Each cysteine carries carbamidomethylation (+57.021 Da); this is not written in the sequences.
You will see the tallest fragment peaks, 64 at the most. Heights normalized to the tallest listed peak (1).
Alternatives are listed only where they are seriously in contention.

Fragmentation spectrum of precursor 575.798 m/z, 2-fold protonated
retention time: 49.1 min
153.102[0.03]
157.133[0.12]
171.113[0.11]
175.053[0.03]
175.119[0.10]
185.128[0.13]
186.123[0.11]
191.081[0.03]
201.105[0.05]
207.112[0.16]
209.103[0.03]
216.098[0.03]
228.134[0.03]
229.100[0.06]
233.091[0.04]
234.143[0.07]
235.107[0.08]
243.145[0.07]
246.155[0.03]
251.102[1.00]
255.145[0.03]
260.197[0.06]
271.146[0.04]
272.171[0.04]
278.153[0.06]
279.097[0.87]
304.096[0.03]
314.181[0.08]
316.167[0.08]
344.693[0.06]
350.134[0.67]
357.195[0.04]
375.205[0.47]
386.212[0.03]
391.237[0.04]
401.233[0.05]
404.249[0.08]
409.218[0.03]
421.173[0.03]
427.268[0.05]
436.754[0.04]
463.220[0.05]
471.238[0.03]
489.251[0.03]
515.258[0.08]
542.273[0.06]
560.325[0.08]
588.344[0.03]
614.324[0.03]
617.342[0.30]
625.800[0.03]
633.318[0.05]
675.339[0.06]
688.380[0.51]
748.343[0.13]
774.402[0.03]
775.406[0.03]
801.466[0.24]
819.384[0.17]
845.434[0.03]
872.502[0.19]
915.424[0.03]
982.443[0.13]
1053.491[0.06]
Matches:
  DYALAGGKPMK [0.99]
Mods: none; Elemental formula: C51H83N13O15S; Monoisotopic mass: 1149.5852 Da; Matched intensity: 72%; Bonds covered: 7 of 10; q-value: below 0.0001; Protein's organism: Ruegeria pomeroyi; Order not shown by the fragments: D1-Y2, G7-K8, M10-K11
Peak labels:
153.102[0.03] (n/a)
157.133[0.12] (internal AL-CO)
171.113[0.11] (n/a)
175.053[0.03] (n/a)
175.119[0.10] (n/a)
185.128[0.13] (internal AL)
186.123[0.11] (internal GK)
191.081[0.03] (n/a)
201.105[0.05] (internal PM-CO)
207.112[0.16] (internal YA-CO)
209.103[0.03] (n/a)
216.098[0.03] (n/a)
228.134[0.03] (n/a)
229.100[0.06] (internal PM)
233.091[0.04] (n/a)
234.143[0.07] (n/a)
235.107[0.08] (internal YA)
243.145[0.07] (internal GGK)
246.155[0.03] (n/a)
251.102[1.00] (a2)
255.145[0.03] (n/a)
260.197[0.06] (n/a)
271.146[0.04] (n/a)
272.171[0.04] (n/a)
278.153[0.06] (y2)
279.097[0.87] (b2)
304.096[0.03] (n/a)
314.181[0.08] (internal AGGK)
316.167[0.08] (n/a)
344.693[0.06] (y7 2+)
350.134[0.67] (b3)
357.195[0.04] (y3-H2O)
375.205[0.47] (y3)
386.212[0.03] (n/a)
391.237[0.04] (n/a)
401.233[0.05] (y8 2+)
404.249[0.08] (n/a)
409.218[0.03] (n/a)
421.173[0.03] (n/a)
427.268[0.05] (n/a)
436.754[0.04] (y9 2+)
463.220[0.05] (b4)
471.238[0.03] (n/a)
489.251[0.03] (n/a)
515.258[0.08] (n/a)
542.273[0.06] (n/a)
560.325[0.08] (y5)
588.344[0.03] (n/a)
614.324[0.03] (n/a)
617.342[0.30] (y6)
625.800[0.03] (n/a)
633.318[0.05] (n/a)
675.339[0.06] (n/a)
688.380[0.51] (y7)
748.343[0.13] (n/a)
774.402[0.03] (n/a)
775.406[0.03] (n/a)
801.466[0.24] (y8)
819.384[0.17] (n/a)
845.434[0.03] (n/a)
872.502[0.19] (y9)
915.424[0.03] (n/a)
982.443[0.13] (n/a)
1053.491[0.06] (n/a)
Another precursor seems to contribute: VAYADNDGISK (2+), giving 171.113 -> b2, 234.143 -> y2, 404.249 -> y4, 633.318 -> y6, 748.343 -> y7, 819.384 -> y8, 982.443 -> y9

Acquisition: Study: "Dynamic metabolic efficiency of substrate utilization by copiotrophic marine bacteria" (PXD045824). Species listed for the study: Alteromonas macleodii and Ruegeria pomeroyi DSS-3. Recorded for this sample: strain: DSS-3; material: cells; medium: acetate. Peptides were produced with trypsin as the protease. These spectra were measured on Orbitrap Fusion.